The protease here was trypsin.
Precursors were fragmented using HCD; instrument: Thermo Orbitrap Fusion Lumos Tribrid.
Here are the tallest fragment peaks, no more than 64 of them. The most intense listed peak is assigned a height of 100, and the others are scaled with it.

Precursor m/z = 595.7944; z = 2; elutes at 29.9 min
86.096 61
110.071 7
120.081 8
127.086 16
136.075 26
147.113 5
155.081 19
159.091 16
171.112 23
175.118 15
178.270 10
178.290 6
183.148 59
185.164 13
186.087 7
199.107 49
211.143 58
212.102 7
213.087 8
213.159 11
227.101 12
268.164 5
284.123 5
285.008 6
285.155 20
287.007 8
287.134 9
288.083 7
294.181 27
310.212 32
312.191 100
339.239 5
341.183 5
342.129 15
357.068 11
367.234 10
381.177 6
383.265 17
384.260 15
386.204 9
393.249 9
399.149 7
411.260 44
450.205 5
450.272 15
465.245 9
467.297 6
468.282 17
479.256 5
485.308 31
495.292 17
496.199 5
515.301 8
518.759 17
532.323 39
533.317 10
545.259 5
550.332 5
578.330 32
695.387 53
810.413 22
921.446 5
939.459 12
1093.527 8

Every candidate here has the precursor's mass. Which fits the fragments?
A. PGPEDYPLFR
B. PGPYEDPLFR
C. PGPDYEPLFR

PGPEDYPLFR, option A. The counts of b and y ions that match are 10 for A, 6 for B and 6 for C.

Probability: 0.99
Interpreted peaks: 86.096 = immonium L/I; 120.081 = immonium F; 127.086 = a2; 136.075 = immonium Y; 155.081 = b2; 175.118 = y1; 284.123 = int(GPE); 342.129 = int(PED); 381.177 = b4; 399.149 = int(GPED); 496.199 = b5; 515.301 = y4-NH3; 518.759 = y8 2+; 532.323 = y4; 695.387 = y5; 810.413 = y6; 921.446 = y7-H2O; 939.459 = y7; 1093.527 = y9